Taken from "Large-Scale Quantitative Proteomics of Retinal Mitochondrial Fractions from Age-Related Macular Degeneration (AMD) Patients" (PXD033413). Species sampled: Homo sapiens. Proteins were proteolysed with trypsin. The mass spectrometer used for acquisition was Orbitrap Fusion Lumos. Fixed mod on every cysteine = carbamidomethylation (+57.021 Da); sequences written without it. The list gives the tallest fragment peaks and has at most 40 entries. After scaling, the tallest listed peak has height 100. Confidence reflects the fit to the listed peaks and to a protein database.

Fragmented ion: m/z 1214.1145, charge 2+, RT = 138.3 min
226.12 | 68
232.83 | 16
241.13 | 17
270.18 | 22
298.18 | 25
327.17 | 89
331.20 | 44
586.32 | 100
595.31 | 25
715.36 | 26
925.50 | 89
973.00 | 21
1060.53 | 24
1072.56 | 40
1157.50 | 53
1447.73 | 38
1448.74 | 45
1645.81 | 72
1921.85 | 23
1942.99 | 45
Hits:
#1 SAPQTPLSPTPMFFPLEPSAPSK [90%]
Calculated monoisotopic mass: 2426.2192 Da
Bond coverage: 8 of 22
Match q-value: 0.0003
Taxon: Homo sapiens
Observed mass: 2426.214 Da
Termini: one end was not made by the enzyme
Ion assignments:
226.12 | 68 internal PQ
232.83 | 16 unassigned
241.13 | 17 unassigned
270.18 | 22 unassigned
298.18 | 25 internal PLS
327.17 | 89 internal PQT
331.20 | 44 y3
586.32 | 100 y6
595.31 | 25 unassigned
715.36 | 26 y7
925.50 | 89 y9
973.00 | 21 unassigned
1060.53 | 24 b11-17
1072.56 | 40 y10
1157.50 | 53 unassigned
1447.73 | 38 y13
1448.74 | 45 unassigned
1645.81 | 72 y15
1921.85 | 23 unassigned
1942.99 | 45 y18